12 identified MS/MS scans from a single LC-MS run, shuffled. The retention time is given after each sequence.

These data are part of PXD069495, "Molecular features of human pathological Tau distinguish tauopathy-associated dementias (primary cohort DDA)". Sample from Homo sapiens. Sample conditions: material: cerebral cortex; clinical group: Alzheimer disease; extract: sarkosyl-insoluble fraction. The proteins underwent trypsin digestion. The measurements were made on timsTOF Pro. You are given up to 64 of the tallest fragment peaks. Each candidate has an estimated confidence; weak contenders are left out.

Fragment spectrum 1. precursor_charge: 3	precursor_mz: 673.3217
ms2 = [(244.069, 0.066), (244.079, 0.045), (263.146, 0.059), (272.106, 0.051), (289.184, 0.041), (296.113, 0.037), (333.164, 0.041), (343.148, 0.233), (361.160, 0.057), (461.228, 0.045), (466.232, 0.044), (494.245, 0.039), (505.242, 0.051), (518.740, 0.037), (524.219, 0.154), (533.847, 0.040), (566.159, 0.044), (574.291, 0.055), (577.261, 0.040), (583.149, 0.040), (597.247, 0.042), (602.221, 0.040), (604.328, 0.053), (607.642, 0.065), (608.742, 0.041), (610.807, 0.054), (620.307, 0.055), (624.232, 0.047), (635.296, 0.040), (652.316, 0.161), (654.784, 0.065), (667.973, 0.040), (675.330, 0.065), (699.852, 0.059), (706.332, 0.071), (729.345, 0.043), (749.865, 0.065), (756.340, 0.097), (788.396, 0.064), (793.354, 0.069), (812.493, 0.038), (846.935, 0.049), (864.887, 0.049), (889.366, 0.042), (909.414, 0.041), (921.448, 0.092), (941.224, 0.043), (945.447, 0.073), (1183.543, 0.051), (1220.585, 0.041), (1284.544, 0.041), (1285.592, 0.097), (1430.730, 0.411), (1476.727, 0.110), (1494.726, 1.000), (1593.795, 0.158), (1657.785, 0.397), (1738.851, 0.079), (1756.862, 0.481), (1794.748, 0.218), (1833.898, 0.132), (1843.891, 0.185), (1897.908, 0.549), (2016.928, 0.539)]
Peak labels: 289.184 = y3, 793.354 = y7, 921.448 = y8, 461.228 = y8²⁺, 518.740 = y9²⁺, 1183.543 = y10, 1494.726 = y13, 1657.785 = y14, 1756.862 = y15, 1843.891 = y16, 524.219 = b4, 1220.585 = y11-CH4SO, 1430.730 = y13-CH4SO, 1476.727 = y13-H2O, 1593.795 = y14-CH4SO, 1738.851 = y15-H2O, 343.148 = b3-H2O, 333.164 = a3, 505.242 = FDKN internal, 574.291 = PLTFD internal
Peptide matches: {"C[Propionamide]SVYPLTFDKNENM[Oxidation]AAK": "99%"}
Retention time: 44.7 min

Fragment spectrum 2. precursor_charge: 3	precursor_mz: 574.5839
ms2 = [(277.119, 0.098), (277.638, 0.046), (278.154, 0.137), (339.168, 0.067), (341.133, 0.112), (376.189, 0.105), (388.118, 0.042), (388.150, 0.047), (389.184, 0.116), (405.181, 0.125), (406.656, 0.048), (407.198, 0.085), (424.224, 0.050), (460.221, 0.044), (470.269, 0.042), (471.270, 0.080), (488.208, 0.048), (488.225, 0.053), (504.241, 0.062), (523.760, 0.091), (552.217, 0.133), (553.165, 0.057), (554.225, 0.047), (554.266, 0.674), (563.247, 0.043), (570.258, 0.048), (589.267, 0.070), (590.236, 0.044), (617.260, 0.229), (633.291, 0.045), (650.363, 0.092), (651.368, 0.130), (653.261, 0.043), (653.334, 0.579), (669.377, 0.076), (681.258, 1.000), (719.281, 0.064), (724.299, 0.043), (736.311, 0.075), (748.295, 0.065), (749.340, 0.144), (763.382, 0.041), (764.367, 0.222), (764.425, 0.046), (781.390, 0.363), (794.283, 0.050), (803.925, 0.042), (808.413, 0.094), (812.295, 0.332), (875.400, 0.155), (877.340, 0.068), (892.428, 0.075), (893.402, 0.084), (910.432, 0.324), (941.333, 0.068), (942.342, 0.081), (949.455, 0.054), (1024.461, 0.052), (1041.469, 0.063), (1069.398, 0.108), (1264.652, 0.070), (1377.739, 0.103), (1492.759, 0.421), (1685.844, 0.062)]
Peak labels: 278.154 = y2, 407.198 = y3, 554.266 = y4, 277.638 = y4²⁺, 653.334 = y5, 781.390 = y6, 910.432 = y7, 1041.469 = y8, 405.181 = b3, 552.217 = b4, 681.258 = b5, 341.133 = b5²⁺, 812.295 = b6, 406.656 = b6²⁺, 941.333 = b7, 1069.398 = b8, 389.184 = y3-H2O, 763.382 = y6-H2O, 764.367 = y6-NH3, 892.428 = y7-H2O, 893.402 = y7-NH3, 1024.461 = y8-NH3, 388.150 = b3-NH3, 617.260 = b5-CH4SO, 794.283 = b6-H2O, 877.340 = b7-CH4SO, 653.261 = a5, 277.119 = FE internal, 376.189 = VFE internal, 553.165 = M[Oxidation]EM[Oxidation]E internal
Peptide matches: {"KM[Oxidation]EM[Oxidation]EMEQVFEMK": "99%"}
Retention time: 46.6 min

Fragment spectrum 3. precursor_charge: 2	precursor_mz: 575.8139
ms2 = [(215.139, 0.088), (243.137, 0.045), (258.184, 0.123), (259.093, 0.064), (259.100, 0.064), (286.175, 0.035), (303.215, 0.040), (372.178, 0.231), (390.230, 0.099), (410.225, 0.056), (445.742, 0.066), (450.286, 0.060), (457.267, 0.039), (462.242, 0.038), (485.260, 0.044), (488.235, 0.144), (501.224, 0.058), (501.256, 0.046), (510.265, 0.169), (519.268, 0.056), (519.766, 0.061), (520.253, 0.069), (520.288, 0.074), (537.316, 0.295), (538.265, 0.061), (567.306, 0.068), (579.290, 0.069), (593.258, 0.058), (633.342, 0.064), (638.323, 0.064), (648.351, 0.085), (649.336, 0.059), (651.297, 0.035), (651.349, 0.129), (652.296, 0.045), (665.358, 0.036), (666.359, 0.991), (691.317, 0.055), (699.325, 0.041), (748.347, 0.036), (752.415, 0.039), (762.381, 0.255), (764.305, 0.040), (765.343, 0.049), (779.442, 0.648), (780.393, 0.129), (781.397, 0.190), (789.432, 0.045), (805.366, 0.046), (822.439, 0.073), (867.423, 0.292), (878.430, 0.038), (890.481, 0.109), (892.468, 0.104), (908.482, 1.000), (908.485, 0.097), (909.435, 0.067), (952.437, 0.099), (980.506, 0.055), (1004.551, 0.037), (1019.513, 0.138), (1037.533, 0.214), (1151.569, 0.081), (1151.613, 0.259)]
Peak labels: 303.215 = y2, 450.286 = y3, 537.316 = y4, 666.359 = y5, 779.442 = y6, 390.230 = y6²⁺, 908.482 = y7, 1037.533 = y8, 519.268 = y8²⁺, 243.137 = b2, 372.178 = b3, 485.260 = b4, 520.288 = y4-NH3, 648.351 = y5-H2O, 649.336 = y5-NH3, 890.481 = y7-H2O, 445.742 = y7-H2O²⁺, 1019.513 = y8-H2O, 510.265 = y8-H2O²⁺, 215.139 = a2, 457.267 = a4, 567.306 = precursor-NH3²⁺, 259.093 = EE internal, 501.224 = EEIE internal, 520.253 = ESFR internal, 519.766 = y8²⁺ isotope
Peptide matches: {"LEEIESFRK": "99%"}
Retention time: 28.6 min

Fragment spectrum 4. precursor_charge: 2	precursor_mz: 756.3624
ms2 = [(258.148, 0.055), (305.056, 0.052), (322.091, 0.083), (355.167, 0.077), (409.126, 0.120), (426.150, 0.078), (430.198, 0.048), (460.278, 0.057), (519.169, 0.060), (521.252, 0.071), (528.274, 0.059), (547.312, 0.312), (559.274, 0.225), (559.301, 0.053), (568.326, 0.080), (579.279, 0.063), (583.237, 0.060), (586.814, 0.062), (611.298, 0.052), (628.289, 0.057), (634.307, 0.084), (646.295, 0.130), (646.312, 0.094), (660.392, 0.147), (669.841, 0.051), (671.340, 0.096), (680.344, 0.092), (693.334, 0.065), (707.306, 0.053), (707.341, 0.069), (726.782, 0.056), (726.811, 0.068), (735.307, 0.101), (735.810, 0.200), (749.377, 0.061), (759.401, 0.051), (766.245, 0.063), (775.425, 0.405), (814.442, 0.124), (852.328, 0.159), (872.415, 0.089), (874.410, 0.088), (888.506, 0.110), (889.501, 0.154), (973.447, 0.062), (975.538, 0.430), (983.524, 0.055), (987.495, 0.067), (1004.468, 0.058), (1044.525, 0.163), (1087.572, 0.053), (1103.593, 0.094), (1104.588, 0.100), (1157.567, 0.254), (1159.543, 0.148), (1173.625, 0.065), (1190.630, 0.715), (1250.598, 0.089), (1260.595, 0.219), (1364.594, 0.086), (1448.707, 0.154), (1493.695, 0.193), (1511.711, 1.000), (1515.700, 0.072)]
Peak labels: 460.278 = y4, 547.312 = y5, 660.392 = y6, 775.425 = y7, 888.506 = y8, 975.538 = y9, 1103.593 = y10, 1190.630 = y11, 322.091 = b2, 409.126 = b3, 852.328 = b7, 586.814 = y11-H2O²⁺, 519.169 = b4-H2O, 1511.711 = precursor, 1104.588 = y10 isotope
Peptide matches: {"C[Propionamide]M[Oxidation]SQSLDLSELAK": "99%"}
Retention time: 54.3 min

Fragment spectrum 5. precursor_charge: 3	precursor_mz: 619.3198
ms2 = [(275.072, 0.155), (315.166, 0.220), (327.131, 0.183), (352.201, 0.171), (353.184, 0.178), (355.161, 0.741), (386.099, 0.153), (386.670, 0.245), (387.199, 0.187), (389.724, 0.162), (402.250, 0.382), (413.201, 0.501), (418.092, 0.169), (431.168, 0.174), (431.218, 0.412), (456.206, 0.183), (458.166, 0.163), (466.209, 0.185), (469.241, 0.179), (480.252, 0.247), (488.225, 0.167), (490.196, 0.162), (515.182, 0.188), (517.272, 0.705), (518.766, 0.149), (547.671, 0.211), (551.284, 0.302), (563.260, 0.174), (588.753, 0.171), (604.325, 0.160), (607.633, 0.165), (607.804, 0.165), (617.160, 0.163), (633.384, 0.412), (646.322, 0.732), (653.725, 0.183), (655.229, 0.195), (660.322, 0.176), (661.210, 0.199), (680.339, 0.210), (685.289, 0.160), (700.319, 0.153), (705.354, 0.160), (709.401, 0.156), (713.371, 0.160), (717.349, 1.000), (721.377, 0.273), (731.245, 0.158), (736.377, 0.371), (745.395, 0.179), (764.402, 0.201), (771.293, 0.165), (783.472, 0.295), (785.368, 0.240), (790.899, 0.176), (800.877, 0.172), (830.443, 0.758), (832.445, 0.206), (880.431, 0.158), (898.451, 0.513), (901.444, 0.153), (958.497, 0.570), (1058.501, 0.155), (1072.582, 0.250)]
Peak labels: 402.250 = y3, 517.272 = y4, 646.322 = y5, 717.349 = y6, 830.443 = y7, 958.497 = y8, 713.371 = y12²⁺, 431.218 = b4, 785.368 = b7, 898.451 = b8, 700.319 = y6-NH3, 413.201 = b4-H2O, 880.431 = b8-H2O, 355.161 = PEQ internal, 456.206 = TPEQ internal
Peptide matches: {"ETVTPEQLQIAEDNLR": "99%"}
Retention time: 64.7 min

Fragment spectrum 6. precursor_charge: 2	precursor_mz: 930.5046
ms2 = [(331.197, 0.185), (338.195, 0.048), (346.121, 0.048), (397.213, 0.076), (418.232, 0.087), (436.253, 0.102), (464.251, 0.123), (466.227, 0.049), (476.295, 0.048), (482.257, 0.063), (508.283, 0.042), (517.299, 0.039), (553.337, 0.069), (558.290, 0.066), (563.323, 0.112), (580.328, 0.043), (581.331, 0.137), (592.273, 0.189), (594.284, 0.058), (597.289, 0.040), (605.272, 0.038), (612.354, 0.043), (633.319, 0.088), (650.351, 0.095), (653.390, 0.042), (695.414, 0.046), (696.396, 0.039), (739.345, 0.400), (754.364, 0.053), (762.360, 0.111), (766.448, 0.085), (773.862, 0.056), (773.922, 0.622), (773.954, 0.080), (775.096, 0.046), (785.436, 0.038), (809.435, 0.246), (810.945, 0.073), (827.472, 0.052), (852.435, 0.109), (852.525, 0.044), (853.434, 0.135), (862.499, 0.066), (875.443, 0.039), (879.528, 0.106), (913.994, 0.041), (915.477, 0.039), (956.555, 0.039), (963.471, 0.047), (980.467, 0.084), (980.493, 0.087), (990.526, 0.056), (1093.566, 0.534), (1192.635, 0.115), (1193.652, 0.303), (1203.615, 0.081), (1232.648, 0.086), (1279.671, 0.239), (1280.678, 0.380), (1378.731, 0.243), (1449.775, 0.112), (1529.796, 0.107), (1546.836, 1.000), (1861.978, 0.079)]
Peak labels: 331.197 = y3, 418.232 = y4, 592.273 = y5, 739.345 = y6, 852.435 = y7, 980.493 = y8, 1093.566 = y9, 1192.635 = y10, 1279.671 = y11, 1378.731 = y12, 1449.775 = y13, 1546.836 = y14, 773.922 = y14²⁺, 809.435 = y15²⁺, 482.257 = b5, 581.331 = b6, 1529.796 = b14, 963.471 = y8-NH3, 464.251 = b5-H2O, 563.323 = b6-H2O, 650.351 = b7-H2O, 862.499 = b9-H2O, 553.337 = a6
Peptide matches: {"ELAPAVSVLQLFC[Propionamide]SSPK": "99%"}
Retention time: 98.6 min

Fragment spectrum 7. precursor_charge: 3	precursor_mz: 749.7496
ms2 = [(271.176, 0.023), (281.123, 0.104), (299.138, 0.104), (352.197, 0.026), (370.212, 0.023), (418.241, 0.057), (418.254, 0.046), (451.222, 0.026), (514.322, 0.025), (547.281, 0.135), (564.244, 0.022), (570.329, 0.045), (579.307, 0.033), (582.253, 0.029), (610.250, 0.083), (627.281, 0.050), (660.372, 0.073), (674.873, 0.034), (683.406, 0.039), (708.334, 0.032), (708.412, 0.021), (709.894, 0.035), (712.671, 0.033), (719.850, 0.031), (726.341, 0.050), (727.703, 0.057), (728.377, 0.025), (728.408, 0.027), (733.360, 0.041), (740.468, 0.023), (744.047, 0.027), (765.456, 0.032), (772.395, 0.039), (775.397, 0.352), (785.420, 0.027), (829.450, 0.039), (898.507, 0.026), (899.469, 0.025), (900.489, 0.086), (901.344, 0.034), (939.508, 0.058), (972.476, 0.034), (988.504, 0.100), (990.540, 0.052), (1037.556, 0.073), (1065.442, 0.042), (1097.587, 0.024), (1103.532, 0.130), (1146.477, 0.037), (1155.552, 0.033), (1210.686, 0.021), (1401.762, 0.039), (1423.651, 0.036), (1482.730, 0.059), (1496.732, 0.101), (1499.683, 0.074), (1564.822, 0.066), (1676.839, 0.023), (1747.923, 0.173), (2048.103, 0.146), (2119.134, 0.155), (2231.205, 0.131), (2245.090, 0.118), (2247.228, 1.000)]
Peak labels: 728.408 = y6, 829.450 = y7, 900.489 = y8, 1037.556 = y9, 1564.822 = y14, 939.508 = y17²⁺, 2048.103 = y19, 2119.134 = y20, 271.176 = b3, 570.329 = b6, 683.406 = b7, 898.507 = b9, 1097.587 = b11, 1210.686 = b12, 709.894 = b14²⁺, 1401.762 = b14-NH3, 2247.228 = precursor
Peptide matches: {"KAAVEALQSQALHATSQQPLR": "99%"}
Retention time: 45.5 min

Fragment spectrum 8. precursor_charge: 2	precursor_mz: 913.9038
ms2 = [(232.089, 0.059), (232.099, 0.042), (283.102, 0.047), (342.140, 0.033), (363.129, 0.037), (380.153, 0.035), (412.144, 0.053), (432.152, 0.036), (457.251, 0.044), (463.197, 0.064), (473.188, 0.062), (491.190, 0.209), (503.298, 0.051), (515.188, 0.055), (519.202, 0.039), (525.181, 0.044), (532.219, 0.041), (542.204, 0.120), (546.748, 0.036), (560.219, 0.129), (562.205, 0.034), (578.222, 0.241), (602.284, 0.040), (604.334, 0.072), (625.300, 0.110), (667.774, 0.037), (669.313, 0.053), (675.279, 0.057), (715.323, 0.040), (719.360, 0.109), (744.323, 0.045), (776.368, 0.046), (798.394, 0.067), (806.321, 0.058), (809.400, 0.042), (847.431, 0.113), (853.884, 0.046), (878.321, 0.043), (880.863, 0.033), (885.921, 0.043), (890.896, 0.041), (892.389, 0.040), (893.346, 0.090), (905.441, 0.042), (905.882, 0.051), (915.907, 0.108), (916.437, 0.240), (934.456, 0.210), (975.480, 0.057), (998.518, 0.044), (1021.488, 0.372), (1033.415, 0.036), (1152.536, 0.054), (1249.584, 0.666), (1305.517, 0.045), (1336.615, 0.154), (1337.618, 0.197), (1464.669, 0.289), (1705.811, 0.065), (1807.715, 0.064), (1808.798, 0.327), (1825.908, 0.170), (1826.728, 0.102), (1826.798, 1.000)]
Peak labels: 503.298 = y4, 604.334 = y5, 719.360 = y6, 847.431 = y7, 934.456 = y8, 1021.488 = y9, 1152.536 = y10, 1249.584 = y11, 625.300 = y11²⁺, 1336.615 = y12, 1464.669 = y13, 232.089 = b3, 363.129 = b4, 491.190 = b5, 578.222 = b6, 675.279 = b7, 806.321 = b8, 893.346 = b9, 916.437 = y8-H2O, 473.188 = b5-H2O, 560.219 = b6-H2O, 463.197 = a5, 1826.798 = precursor, 1337.618 = y12 isotope
Peptide matches: {"SGSMQSPMSSQDTSQLR": "99%"}
Retention time: 35.6 min

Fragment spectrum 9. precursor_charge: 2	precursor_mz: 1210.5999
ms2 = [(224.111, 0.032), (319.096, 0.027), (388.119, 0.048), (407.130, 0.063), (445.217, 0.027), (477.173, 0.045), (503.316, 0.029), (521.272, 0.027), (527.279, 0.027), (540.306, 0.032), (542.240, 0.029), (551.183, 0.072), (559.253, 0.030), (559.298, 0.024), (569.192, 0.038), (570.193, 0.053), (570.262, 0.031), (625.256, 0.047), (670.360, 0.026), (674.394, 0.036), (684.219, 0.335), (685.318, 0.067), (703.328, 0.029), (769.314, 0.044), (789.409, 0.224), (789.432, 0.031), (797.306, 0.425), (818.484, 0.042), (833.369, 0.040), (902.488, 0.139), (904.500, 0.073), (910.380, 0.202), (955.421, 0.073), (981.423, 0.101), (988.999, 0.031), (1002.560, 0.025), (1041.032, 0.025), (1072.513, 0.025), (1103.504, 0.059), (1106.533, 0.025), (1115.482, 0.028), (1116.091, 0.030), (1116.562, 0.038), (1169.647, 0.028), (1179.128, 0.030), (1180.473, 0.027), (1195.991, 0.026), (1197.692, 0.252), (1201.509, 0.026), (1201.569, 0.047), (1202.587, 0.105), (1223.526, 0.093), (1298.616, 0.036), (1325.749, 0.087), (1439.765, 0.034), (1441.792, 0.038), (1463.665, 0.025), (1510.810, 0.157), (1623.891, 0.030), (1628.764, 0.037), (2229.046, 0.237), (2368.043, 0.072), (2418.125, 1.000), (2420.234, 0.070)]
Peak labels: 503.316 = y5, 674.394 = y7, 789.409 = y8, 902.488 = y9, 1197.692 = y12, 1325.749 = y13, 1439.765 = y14, 1510.810 = y15, 1623.891 = y16, 1116.091 = y21²⁺, 319.096 = b2, 569.192 = b4, 684.219 = b5, 797.306 = b6, 910.380 = b7, 981.423 = b8, 1223.526 = b10, 388.119 = b3-H2O, 551.183 = b4-H2O
Peptide matches: {"[Acetyl]-M[Oxidation]ESYDIIANQPVVIDNGSGVIK": "99%"}
Retention time: 87.2 min

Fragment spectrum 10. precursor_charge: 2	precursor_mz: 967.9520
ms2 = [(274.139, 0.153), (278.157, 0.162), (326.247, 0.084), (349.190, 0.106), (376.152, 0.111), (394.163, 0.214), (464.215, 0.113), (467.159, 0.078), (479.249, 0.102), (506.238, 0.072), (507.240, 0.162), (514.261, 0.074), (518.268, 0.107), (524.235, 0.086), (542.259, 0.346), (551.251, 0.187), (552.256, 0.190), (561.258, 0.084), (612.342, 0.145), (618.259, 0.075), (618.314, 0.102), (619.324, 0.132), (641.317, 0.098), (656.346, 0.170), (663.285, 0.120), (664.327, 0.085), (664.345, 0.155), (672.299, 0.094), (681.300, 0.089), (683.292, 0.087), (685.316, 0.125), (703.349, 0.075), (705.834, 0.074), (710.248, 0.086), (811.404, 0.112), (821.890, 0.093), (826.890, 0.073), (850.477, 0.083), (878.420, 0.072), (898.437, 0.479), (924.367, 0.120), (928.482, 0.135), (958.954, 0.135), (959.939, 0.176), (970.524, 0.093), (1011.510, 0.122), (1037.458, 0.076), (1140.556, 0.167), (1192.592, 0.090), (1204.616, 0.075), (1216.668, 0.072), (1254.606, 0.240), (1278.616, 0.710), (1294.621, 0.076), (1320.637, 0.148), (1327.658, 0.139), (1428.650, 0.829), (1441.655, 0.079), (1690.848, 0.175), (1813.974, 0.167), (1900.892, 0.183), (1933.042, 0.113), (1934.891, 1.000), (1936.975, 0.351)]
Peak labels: 278.157 = y2, 349.190 = y3, 464.215 = y4, 551.251 = y5, 664.327 = y6, 811.404 = y7, 898.437 = y8, 1011.510 = y9, 1140.556 = y10, 1254.606 = y11, 1428.650 = y12, 821.890 = y14²⁺, 394.163 = b3, 507.240 = b4, 681.300 = b5, 924.367 = b7, 1037.458 = b8, 705.834 = y12-H2O²⁺, 376.152 = b3-H2O, 663.285 = b5-H2O, 479.249 = a4, 958.954 = precursor-H2O²⁺, 1934.891 = precursor
Peptide matches: {"YETLC[Propionamide]NELSFLSDAMK": "99%"}
Retention time: 96.5 min

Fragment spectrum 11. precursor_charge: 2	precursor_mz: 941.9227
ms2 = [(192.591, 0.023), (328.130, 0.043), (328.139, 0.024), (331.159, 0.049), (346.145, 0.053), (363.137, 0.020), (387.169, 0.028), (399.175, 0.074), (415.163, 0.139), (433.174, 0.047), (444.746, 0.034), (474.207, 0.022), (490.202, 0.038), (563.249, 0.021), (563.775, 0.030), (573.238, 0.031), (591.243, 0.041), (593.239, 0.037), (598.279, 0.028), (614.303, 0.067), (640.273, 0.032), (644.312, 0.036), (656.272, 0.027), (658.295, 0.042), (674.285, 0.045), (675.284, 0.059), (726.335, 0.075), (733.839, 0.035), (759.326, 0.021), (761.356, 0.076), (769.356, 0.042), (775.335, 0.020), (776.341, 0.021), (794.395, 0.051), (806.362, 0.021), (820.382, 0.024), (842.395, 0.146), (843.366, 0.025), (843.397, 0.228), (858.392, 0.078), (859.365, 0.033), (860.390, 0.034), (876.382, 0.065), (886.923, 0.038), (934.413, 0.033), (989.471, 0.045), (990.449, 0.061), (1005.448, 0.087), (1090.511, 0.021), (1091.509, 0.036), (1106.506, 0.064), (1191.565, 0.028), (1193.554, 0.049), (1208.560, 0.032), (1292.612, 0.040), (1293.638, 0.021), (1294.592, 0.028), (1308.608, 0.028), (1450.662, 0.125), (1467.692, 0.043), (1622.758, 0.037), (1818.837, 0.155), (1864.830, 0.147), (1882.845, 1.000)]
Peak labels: 614.303 = y5, 842.395 = y7, 989.471 = y8, 1090.511 = y9, 1191.565 = y10, 1292.612 = y11, 1450.662 = y13, 761.356 = y14²⁺, 1622.758 = y15, 433.174 = b4, 490.202 = b5, 591.243 = b6, 415.163 = b4-H2O, 573.238 = b6-H2O, 674.285 = b7-H2O, 775.335 = b8-H2O, 876.382 = b9-H2O, 563.249 = a6, 1882.845 = precursor
Peptide matches: {"[Acetyl]-AM[Oxidation]TAGTTTTFPMSNHTR": "99%"}
Retention time: 42.4 min

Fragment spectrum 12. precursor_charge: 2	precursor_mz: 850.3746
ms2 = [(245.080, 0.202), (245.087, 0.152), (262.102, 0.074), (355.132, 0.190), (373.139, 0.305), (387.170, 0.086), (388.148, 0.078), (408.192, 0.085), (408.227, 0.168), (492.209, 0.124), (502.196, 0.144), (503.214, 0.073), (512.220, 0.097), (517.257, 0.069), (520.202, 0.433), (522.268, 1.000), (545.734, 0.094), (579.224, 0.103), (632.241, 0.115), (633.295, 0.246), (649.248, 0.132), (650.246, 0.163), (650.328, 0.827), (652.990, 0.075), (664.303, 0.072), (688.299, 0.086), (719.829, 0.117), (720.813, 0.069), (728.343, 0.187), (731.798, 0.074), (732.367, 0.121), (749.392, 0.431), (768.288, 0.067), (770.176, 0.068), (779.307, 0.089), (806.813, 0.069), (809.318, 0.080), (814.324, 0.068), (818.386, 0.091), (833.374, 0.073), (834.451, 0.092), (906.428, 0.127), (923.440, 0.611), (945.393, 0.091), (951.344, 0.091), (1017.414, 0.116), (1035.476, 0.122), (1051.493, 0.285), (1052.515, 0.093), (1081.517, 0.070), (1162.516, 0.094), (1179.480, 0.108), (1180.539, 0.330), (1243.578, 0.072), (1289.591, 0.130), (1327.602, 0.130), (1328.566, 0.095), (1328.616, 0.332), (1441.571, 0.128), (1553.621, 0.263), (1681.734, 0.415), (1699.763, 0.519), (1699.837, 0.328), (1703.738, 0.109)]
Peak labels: 408.227 = y3, 522.268 = y4, 650.328 = y5, 749.392 = y6, 923.440 = y7, 1051.493 = y8, 1180.539 = y9, 1327.602 = y10, 664.303 = y10²⁺, 728.343 = y11²⁺, 245.080 = b2, 373.139 = b3, 520.202 = b4, 649.248 = b5, 951.344 = b7, 1553.621 = b12, 633.295 = y5-NH3, 732.367 = y6-NH3, 906.428 = y7-NH3, 1162.516 = y9-H2O, 719.829 = y11-NH3²⁺, 355.132 = b3-H2O, 502.196 = b4-H2O, 492.209 = a4, 579.224 = FEQC[Propionamide] internal
Peptide matches: {"DEQFEQC[Propionamide]VQNFNK": "99%"}
Retention time: 50.6 min